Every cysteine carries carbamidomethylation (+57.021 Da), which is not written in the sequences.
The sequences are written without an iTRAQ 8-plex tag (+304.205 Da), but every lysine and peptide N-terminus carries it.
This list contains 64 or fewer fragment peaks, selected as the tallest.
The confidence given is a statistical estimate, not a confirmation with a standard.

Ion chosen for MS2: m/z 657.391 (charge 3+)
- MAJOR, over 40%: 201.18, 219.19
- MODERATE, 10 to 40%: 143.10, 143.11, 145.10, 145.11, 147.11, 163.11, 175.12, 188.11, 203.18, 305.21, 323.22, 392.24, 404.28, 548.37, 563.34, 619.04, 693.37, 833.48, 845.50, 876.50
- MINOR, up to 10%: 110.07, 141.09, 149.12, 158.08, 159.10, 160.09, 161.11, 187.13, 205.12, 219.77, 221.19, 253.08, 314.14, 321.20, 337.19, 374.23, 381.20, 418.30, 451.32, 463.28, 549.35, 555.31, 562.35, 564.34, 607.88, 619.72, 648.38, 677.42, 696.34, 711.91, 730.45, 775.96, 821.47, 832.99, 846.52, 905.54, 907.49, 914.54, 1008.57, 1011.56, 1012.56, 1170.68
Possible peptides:
1) SATEKPAEKP (probable, 90%)
Chemical formula: C66[13C]21H148N21[15N]3O26 | Calculated mass: 1969.1612 Da | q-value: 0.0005 | From protein: Small ribosomal subunit protein eS6 (C7M84_003947, A0A3R7N4Z8) | Neutral mass: 1969.151 Da
What each peak is:
b1 392.24
b2 463.28
y2 548.37
b5 2+ 563.34
b3 564.34
y3 677.42
b4 693.37
b8 2+ 711.91
y4-H2O 730.45
y5 845.50

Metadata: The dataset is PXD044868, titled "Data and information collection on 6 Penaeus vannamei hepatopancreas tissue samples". Organism: Penaeus vannamei. Sample details: material: hepatopancreas; treatment: white spot syndrome virus infection; time: 12 h post infection. enzyme=trypsin. The measurements were made on Q Exactive HF.